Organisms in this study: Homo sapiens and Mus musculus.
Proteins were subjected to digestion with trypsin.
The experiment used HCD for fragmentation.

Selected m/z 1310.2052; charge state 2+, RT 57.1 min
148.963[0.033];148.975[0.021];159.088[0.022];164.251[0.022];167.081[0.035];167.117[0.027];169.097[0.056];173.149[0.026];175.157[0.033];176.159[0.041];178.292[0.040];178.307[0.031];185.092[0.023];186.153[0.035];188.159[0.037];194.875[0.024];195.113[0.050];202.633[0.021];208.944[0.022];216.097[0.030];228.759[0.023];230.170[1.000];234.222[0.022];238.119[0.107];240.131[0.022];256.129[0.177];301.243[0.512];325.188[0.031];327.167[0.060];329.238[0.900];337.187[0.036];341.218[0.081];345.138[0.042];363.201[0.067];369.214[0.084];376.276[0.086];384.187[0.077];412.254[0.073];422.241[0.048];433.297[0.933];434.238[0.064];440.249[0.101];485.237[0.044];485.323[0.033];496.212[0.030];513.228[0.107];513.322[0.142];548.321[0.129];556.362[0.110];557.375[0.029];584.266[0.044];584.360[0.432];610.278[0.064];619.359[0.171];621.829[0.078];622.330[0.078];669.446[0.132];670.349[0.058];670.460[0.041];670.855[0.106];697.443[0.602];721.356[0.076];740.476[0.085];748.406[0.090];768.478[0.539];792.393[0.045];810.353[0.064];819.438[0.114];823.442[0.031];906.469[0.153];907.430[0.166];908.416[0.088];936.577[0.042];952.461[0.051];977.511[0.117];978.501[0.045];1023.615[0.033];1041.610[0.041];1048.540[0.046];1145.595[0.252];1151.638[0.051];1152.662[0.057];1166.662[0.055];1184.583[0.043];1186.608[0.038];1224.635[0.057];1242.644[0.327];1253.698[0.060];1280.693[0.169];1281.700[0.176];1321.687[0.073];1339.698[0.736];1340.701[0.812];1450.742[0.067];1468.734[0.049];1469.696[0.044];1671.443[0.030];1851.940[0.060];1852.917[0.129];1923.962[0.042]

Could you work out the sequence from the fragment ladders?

Precursor m/z 1310.2052, charge 2+, neutral mass 2618.396 Da.

Reading the y ions from the C-terminus, with water plus a proton (19.018) as the start:
y1 376.276: +357.258 = K(+229.16)
y2 433.297: +57.021 = G
y3 548.321: +115.024 = D
y4 619.359: +71.038 = A
y5 748.406: +129.047 = E
y6 819.438: +71.032 = A
y7 906.469: +87.031 = S
y8 977.511: +71.042 = A
y9 1048.540: +71.029 = A
y10 1145.595: +97.055 = P
y11 1242.644: +97.049 = P
y12 1339.698: +97.054 = P
y13 1468.734: +129.036 = E
From the end of the y ladder to the whole peptide (MH+): 1150.67 = residues not identified by this step

b series | from N-terminus | start H+ (1.007):
b1 329.238: +328.231 = V with the terminal +229.16
b3 513.322: +184.084 = tentatively P + S, order unknown
b4 584.360: +71.038 = A
b5 697.443: +113.083 = L/I
b6 768.478: +71.035 = A
b8 936.577: +168.099 = tentatively A + P, order unknown
b9 1023.615: +87.038 = S

Given the precursor mass, the b ion at 1023.615 and the y ion at 1468.734 break bonds that are 128.06 apart: Q

Sequence with mass gaps: (tmt)-V[gap 184.084]ALA[gap 168.099]SQEPPPAASAEADGK(tmt). Leu and Ile weigh the same, so both are written L.

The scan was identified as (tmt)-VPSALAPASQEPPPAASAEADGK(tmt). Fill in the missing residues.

184.084 Da is PS, whose residues add up to 184.085.
168.099 Da is PA, whose residues add up to 168.090.
The peptide's calculated mass is 2618.396 Da.

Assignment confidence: 99%
Explained peaks:
m/z 167.081: int PS-H2O
m/z 167.117: int PP-CO
m/z 169.097: int AP
m/z 185.092: int PS
m/z 195.113: int PP
m/z 216.097: int SQ
m/z 230.170: intact tag
m/z 238.119: int PSA-H2O
m/z 240.131: int APA
m/z 256.129: int PSA
m/z 301.243: a1
m/z 327.167: int APAS
m/z 329.238: b1
m/z 337.187: int PPAA
m/z 345.138: int SQE
m/z 363.201: int PPPA
m/z 369.214: int PSAL
m/z 376.276: y1
m/z 384.187: int PASQ
m/z 433.297: y2
m/z 434.238: int PPPAA
m/z 440.249: int PSALA
m/z 485.323: a3
m/z 513.228: int PASQE
m/z 513.322: b3
m/z 548.321: y3
m/z 556.362: a4
m/z 584.360: b4
m/z 610.278: int PASQEP
m/z 619.359: y4
m/z 621.829: y11^2
m/z 622.330: y11^2 M+1
m/z 669.446: a5
m/z 670.349: y12^2
m/z 697.443: b5
m/z 748.406: y5
m/z 768.478: b6
m/z 819.438: y6
m/z 906.469: y7
m/z 936.577: b8
m/z 977.511: y8
m/z 1023.615: b9
m/z 1048.540: y9
m/z 1145.595: y10
m/z 1224.635: y11-H2O
m/z 1242.644: y11
m/z 1280.693: b11
m/z 1281.700: b11 M+1
m/z 1321.687: y12-H2O
m/z 1339.698: y12
m/z 1340.701: y12 M+1
m/z 1450.742: y13-H2O
m/z 1468.734: y13
m/z 1851.940: y17